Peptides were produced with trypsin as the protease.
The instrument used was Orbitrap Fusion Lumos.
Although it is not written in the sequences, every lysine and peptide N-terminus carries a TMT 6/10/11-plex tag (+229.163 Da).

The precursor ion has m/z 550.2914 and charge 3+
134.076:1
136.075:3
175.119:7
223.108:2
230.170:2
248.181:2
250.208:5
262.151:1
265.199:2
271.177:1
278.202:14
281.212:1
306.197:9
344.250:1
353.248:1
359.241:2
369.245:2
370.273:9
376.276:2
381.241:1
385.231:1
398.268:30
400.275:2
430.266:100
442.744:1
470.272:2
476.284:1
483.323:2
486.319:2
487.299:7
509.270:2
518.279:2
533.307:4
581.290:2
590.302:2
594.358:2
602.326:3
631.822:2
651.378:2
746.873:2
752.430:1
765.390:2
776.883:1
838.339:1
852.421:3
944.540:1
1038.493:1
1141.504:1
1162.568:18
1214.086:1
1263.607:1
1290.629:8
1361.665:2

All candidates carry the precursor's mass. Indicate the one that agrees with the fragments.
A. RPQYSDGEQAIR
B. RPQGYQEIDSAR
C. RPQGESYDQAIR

The answer is C. Matching the b and y ions to the spectrum gives 10 for A, 5 for B and 14 for C.

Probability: 0.99
Matched peaks: 175.119 (y1) | 359.241 (y3) | 487.299 (y4) | 602.326 (y5) | 765.390 (y6) | 852.421 (y7) | 1038.493 (y9) | 1263.607 (y11) | 483.323 (b2) | 306.197 (b3²⁺) | 442.744 (b6²⁺) | 1162.568 (b8) | 1290.629 (b9) | 1361.665 (b10) | 271.177 (y2-NH3) | 470.272 (y4-NH3) | 594.358 (b3-NH3) | 651.378 (b4-NH3) | 136.075 (imm. Y) | 230.170 (tag ion)